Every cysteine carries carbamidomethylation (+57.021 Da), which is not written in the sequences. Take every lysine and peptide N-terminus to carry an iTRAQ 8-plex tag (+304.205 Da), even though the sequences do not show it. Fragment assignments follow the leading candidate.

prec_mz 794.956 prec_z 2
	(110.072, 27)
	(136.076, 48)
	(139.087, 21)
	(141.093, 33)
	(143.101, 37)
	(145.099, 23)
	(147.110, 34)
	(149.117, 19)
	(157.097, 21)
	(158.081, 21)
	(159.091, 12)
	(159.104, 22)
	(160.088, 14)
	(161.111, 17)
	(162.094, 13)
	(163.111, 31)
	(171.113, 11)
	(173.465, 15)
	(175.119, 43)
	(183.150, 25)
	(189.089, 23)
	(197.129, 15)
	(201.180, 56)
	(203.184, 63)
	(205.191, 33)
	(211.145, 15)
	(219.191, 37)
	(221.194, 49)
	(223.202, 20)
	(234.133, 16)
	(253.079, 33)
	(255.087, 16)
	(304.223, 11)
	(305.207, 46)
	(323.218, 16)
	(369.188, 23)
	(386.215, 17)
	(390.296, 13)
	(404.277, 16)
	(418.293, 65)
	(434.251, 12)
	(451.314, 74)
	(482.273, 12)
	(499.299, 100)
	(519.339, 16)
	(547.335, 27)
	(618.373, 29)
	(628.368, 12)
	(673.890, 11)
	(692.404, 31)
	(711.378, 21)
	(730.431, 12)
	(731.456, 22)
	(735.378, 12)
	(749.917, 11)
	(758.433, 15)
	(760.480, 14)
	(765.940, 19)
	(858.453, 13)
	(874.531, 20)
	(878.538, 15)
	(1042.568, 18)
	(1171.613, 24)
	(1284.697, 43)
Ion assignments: y1 +R 175.119, y3 +PN 386.215, y4 +L 499.299, y6 +PD 711.378, y7 +F 858.453, y9 +AL 1042.568, y10 +E 1171.613, b1 +L 418.293, b2 +E 547.335, b3 +A 618.373, b4 +L 731.456, b5 +F 878.538, y3-NH3 369.188, y4-NH3 482.273, a1 390.296, a2 519.339
Best hit: LEALFPDLPNR
Certainty: almost certain, 99%
Mods: only the fixed ones
Formula: C66[13C]7H117N18[15N]O20
Monoisotopic mass: 1587.8927 Da
Explained intensity: 28%
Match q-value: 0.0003
Observed mass: 1587.897 Da
Order not shown by the fragments: P6-D7, P9-N10

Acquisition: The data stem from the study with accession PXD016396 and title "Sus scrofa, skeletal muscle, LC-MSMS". Origin (species): Sus scrofa domesticus. Sample details: run type: fraction series; strain: Duroc x Landrace x Large White crossbred; material: longissimus dorsi skeletal muscle; multiplexed diets: control (1.31% lysine), lysine deficiency (0.83% lysine), lysine rescue, pooled reference; fraction: 8. Cleavage enzyme: trypsin. Acquisition details: instrument Orbitrap Fusion, fragmentation HCD.